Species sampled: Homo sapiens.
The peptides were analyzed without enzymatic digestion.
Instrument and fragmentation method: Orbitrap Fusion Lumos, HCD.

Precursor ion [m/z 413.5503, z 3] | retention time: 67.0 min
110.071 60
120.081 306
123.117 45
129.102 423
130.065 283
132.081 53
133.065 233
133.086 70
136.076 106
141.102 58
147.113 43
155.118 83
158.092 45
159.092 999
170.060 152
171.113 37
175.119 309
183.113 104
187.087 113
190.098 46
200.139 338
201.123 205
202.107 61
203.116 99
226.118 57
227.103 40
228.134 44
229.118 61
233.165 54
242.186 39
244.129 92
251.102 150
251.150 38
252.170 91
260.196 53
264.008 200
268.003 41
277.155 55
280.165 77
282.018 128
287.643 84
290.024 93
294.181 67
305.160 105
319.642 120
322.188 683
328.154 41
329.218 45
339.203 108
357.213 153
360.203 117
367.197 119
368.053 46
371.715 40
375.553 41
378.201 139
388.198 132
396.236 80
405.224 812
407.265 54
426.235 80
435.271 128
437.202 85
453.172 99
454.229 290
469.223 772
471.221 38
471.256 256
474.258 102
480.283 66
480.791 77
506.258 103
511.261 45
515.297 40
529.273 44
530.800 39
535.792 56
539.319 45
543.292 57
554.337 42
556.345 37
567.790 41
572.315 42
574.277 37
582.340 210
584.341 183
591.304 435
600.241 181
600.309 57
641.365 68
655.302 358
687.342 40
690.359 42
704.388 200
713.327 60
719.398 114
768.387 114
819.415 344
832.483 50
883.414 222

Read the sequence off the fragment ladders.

The 3+ precursor at m/z 413.5503 corresponds to a neutral mass of 1237.629 Da.

y-ion ladder, read starting at the C-terminus, from H2O plus a proton (19.018):
y1 175.119: +156.101 = R
y2 322.188: +147.069 = F
y3 469.223: +147.035 = M(+15.99)
y4 655.302: +186.079 = W
y5 768.387: +113.085 = L/I
y6 883.414: +115.027 = D
What remains between the final y ion and the whole peptide (MH+)? 355.22 = a stretch that the mass alone does not identify

Series: b; read from: N-terminus; start: a proton (1.007):
b2 228.134: +227.127 = possibly A + R, or L/I + N, or Q + V
b4 471.256: +243.122 = possibly D + K, or R + S
b5 584.341: +113.085 = L/I

Between the cleavages of b 228.134 and y 883.414, by the precursor mass: 128.10 = K

What the steps support is [gap 227.127]KDLWM[+15.9949]FR; they leave the rest open. Mass does not tell L from I, so L stands for either.

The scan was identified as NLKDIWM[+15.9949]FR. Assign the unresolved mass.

The gap of 227.127 is NL, calculated 227.127.
Peptide mass: 1237.628 Da (calculated).

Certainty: high
Annotation:
mz,ion
159.09,immonium W
405.22,y3-CH4SO
469.22,y3
322.19,y2
591.30,y4-CH4SO
655.30,y4
819.42,y6-CH4SO
200.14,a2
175.12,y1
120.08,immonium F
454.23,b4-NH3
471.26,b4
883.41,y6
704.39,y5-CH4SO
584.34,b5
357.21,int. LKD
319.64,y4-NH3^2+
768.39,y5
339.20,b3-NH3
305.16,y2-NH3
506.26,y7^2+
474.26,y7-CH4SO^2+
543.29,int. KDIW
158.09,y1-NH3
228.13,b2
328.15,y4^2+
556.35,a5